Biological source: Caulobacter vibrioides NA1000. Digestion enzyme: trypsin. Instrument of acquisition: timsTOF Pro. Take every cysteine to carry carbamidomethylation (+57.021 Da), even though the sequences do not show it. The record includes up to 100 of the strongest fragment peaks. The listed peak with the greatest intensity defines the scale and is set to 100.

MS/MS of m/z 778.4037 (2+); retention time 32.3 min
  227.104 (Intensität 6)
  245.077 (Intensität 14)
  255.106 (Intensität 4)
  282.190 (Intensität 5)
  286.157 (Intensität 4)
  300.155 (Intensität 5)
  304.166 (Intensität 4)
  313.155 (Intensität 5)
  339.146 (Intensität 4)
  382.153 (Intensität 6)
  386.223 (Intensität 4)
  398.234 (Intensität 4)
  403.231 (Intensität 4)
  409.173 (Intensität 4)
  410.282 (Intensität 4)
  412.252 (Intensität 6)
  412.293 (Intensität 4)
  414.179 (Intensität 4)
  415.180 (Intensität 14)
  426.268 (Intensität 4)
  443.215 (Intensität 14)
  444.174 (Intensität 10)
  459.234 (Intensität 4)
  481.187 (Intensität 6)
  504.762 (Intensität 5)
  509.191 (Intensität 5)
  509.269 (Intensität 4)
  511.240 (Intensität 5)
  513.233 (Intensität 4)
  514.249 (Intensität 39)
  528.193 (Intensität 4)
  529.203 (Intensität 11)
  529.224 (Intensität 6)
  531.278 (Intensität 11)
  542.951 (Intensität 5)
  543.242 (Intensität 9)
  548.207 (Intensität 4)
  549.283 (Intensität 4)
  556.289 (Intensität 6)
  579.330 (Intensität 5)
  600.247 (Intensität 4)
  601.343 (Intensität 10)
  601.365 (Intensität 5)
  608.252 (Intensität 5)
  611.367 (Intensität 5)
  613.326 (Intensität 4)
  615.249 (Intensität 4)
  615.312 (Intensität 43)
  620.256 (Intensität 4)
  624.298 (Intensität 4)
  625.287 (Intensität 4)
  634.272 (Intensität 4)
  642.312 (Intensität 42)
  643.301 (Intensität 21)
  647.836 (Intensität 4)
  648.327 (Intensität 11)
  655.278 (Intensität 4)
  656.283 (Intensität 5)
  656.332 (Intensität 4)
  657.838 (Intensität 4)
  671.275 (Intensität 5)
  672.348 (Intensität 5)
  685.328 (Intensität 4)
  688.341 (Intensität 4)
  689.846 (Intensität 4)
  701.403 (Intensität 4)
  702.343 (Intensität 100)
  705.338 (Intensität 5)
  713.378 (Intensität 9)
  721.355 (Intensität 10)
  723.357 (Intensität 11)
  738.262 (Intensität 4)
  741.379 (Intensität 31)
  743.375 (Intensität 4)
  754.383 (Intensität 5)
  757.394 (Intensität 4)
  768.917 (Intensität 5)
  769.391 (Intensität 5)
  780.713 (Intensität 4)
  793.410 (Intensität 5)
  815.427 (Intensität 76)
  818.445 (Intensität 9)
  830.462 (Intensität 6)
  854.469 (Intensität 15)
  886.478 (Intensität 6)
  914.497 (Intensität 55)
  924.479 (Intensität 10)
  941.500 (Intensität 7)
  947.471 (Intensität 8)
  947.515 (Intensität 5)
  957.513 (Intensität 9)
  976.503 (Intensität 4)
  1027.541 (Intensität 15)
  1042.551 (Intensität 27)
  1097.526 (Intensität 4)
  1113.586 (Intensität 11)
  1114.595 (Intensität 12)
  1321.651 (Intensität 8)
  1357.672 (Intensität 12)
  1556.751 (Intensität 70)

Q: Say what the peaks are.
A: 304.17 y2 +ER, 403.23 y3 +V, 615.31 y5 +PD, 702.34 y6 +S, 815.43 y7 +L, 914.50 y8 +V, 1042.55 y9 +Q, 1113.59 y10 +A, 1357.67 y12 +DE, 443.22 b4, 514.25 b5 +A, 642.31 b6 +Q, 741.38 b7 +V, 854.47 b8 +L, 941.50 b9 +S, 624.30 b6-H2O, 625.29 b6-NH3, 924.48 b9-NH3, 769.39 precursor-H2O 2+, 245.08 internal DE, 444.17 internal DEAQ, 1114.60 y10 13C

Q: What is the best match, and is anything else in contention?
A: VVDEAQVLSPDVER - confident

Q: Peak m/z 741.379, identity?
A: The identity of the m/z 741.379 peak is b7: the first 7 residues (VVDEAQV), charge 1+.

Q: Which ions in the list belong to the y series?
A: y2, y3, y5, y6, y7, y8, y9, y10 and y12.